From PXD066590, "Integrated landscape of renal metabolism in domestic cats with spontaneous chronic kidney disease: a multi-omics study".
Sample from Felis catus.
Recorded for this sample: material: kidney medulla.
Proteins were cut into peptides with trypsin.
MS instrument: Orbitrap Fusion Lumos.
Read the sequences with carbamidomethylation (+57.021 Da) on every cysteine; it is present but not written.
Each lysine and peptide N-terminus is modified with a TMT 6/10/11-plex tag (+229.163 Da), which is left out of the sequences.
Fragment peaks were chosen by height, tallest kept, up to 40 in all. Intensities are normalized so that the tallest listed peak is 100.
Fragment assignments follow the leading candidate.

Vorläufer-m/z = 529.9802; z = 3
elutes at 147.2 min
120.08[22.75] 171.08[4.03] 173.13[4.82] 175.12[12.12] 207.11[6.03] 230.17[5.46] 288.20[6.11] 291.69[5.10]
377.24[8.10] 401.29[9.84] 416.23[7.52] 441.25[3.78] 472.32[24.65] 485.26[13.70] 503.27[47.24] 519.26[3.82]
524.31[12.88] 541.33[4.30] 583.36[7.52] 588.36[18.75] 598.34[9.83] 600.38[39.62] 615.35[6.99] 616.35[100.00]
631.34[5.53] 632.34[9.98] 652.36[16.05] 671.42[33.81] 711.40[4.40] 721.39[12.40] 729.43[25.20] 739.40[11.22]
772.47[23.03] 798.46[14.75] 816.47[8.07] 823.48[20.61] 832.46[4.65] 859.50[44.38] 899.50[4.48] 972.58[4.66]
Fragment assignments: y1 +R 175.12, y2 +L 288.20, y3 +L 401.29, y4 +A 472.32, y5 +Q 600.38, y6 +A 671.42, y7 +T 772.47, y8 +S 859.50, y9 +L 972.58, b2 +DA 416.23, b3 +S 503.27, b4 +L 616.35, b5 +L 729.43, b6 +S 816.47, y5-NH3 583.36, b3-H2O 485.26, b4-H2O 598.34, b6-H2O 798.46, b7-H2O 899.50, a4 588.36, precursor-NH3+++ 524.31, tag ion 230.17
Proposed sequence: DASLLSTAQALLR
Confidence: very high
Mods: only the fixed ones | Elemental formula: C66[13C]4H123N18[15N]O22 | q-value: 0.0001 | Protein match: NAD(+) diphosphatase (NUDT13, A0ABI7ZQ66) | Protein's organism: Felis catus | Neutral mass: 1586.919 Da | Stretches of unproven order: D1-A2